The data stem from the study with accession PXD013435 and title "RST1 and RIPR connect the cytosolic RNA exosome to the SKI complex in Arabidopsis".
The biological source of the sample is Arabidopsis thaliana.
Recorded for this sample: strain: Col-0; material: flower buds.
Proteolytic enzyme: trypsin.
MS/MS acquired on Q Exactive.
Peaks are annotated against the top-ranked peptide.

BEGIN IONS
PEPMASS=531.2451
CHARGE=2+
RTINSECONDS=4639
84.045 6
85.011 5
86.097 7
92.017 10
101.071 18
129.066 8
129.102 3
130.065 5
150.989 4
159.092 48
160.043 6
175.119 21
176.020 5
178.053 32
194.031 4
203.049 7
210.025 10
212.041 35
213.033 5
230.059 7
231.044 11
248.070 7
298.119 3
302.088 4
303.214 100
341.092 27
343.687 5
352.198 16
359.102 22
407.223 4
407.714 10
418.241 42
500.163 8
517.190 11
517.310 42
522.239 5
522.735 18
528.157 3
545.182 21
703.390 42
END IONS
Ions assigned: [(175.119, "y1 +R"), (303.214, "y2 +K"), (418.241, "y3 +D"), (517.310, "y4 +V"), (703.390, "y5 +W"), (352.198, "y5^2+"), (407.714, "y6^2+ +Q(-nh3)"), (248.070, "b2 +C(cam)S"), (359.102, "b3 +Q(-nh3)"), (545.182, "b4 +W"), (343.687, "y5-NH3^2+"), (230.059, "b2-H2O"), (341.092, "b3-H2O"), (528.157, "b4-NH3"), (517.190, "a4"), (522.239, "precursor-H2O^2+"), (522.735, "precursor-NH3^2+"), (298.119, "internal Q(-nh3)W"), (159.092, "imm(W)")]
Match: C(cam)SQ(-nh3)WVDKR
Reliability: moderate
Measured neutral mass: 1060.476 Da